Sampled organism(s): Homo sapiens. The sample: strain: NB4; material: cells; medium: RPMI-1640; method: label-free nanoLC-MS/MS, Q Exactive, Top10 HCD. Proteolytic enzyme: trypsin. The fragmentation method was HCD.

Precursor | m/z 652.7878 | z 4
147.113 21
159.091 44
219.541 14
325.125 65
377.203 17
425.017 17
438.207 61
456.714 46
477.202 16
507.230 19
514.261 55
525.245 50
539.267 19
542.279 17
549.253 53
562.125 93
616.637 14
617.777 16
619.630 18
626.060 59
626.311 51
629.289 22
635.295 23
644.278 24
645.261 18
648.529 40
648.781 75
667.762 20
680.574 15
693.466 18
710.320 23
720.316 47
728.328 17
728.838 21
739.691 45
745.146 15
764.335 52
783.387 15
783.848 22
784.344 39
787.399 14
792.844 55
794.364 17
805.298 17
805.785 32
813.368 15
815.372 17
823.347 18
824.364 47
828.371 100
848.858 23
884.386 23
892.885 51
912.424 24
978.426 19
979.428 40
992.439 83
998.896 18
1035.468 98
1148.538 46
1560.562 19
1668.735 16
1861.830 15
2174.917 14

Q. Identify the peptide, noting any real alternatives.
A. (carb)-GSHISQGNEAEEREEPWDHTEK, 0.99

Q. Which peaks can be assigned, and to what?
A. 147.113: y1, 159.091: W immonium, 325.125: b3, 377.203: y3, 438.207: b4, 456.714: y7(2+), 477.202: b9(2+), 507.230: b5-18, 514.261: y4, 525.245: b5, 629.289: y5, 635.295: b6-18, 648.529: precursor-17(4+), 648.781: precursor-17(4+) 13C, 710.320: b7, 728.328: y11(2+), 783.848: y12-18(2+), 784.344: b14(2+), 792.844: y12(2+), 815.372: y6, 824.364: b8, 828.371: y13(2+), 848.858: b15(2+), 884.386: y14-17(2+), 892.885: y14(2+), 912.424: y7, 978.426: y16(2+)

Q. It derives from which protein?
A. BRCA1-A complex subunit RAP80 (UIMC1, Q96RL1), residues 167 to 188.

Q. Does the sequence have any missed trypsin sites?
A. 1, on the C-terminal side of R13.

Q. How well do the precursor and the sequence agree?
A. Theory gives m/z 652.7878; the error is then 0.0 ppm.